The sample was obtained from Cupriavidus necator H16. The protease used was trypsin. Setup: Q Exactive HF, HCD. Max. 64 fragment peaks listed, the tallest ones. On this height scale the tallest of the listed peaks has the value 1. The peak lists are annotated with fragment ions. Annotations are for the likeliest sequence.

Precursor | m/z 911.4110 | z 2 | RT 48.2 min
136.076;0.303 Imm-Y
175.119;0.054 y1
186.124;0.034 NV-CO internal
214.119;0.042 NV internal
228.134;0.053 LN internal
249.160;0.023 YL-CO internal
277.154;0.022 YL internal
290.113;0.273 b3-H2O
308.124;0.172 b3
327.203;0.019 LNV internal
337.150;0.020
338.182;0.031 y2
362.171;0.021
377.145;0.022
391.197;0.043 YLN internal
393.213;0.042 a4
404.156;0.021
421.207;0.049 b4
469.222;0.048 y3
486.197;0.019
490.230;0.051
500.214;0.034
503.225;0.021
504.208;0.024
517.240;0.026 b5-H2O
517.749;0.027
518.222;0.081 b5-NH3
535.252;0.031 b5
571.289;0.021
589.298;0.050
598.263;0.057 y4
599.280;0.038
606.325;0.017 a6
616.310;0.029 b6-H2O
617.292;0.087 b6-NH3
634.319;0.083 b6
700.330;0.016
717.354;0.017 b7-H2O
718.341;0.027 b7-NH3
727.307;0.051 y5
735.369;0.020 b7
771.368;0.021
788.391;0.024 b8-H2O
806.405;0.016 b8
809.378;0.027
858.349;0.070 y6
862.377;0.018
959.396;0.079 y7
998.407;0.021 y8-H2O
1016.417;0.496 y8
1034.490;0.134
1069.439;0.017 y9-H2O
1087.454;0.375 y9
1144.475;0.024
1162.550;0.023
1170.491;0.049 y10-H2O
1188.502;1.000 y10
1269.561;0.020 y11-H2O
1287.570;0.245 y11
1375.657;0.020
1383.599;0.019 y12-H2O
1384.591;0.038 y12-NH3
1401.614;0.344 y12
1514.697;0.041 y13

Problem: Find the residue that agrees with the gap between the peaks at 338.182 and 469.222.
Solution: Between the peaks lies a gap of 131.040, matching methionine (M), for which the residue mass is 131.040.

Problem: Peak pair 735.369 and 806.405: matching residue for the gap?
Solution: gap=71.036; residue=alanine (A); residue mass=71.037

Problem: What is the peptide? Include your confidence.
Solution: {"GSYLNVTAGTMEEMYR": 0.99}

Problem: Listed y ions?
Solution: y1, y2, y3, y4, y5, y6, y7, y8, y9, y10, y11, y12 and y13.

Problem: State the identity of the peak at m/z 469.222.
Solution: The ion y3 gives the peak at m/z 469.222; it corresponds to the last 3 residues (MYR), charge 1+.

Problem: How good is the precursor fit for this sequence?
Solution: The computed m/z is 911.4109; the error is therefore +0.1 ppm.

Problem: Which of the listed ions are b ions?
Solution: b3, b4, b5, b6, b7 and b8.